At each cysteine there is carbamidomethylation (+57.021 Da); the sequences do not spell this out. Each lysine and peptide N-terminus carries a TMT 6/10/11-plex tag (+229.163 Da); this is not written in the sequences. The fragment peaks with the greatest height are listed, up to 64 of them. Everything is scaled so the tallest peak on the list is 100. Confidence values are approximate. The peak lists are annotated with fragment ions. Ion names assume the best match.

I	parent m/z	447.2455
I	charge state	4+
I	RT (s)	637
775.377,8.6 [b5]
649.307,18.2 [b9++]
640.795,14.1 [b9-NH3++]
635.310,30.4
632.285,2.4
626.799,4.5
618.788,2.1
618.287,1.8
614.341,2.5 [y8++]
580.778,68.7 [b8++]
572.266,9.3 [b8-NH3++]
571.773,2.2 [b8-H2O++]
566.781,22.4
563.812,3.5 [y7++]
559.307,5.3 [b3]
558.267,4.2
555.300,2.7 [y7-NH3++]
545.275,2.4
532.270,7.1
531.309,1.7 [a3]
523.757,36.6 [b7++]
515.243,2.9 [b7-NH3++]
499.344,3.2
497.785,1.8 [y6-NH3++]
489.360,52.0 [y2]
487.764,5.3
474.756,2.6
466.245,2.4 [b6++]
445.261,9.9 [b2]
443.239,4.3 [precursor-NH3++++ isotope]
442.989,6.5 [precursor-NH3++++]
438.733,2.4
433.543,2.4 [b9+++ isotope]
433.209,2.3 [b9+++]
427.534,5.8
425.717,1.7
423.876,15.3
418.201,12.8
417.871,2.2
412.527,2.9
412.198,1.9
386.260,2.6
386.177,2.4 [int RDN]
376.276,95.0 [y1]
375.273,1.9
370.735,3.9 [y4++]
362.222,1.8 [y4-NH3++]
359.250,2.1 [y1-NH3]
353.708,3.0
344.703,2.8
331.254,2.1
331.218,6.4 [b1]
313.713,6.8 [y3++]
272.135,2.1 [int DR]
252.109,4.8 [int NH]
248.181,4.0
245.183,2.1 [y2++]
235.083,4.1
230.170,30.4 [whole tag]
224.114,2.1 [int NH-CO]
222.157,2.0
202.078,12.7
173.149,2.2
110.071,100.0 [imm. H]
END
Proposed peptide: TNNTDRDNHLK
Conf.: 0.99
Modifications: only the fixed ones | Elemental formula: C68[13C]8H126N22[15N]2O25 | Precursor error: -0.3 ppm | Intensity explained: 75% | Backbone bonds with an ion: 10 of 10 | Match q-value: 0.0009 | Precursor neutral mass: 1784.953 Da | Order not fixed by the main ion series: none

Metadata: The sample is from Chryseobacterium sp. P567. Conditions of this sample: strain: WX1; material: cells; time: 24 h; medium: doxycycline degradation medium. Proteins were digested with trypsin. For these measurements the instrument was Orbitrap Exploris 480 and fragmentation was done by HCD.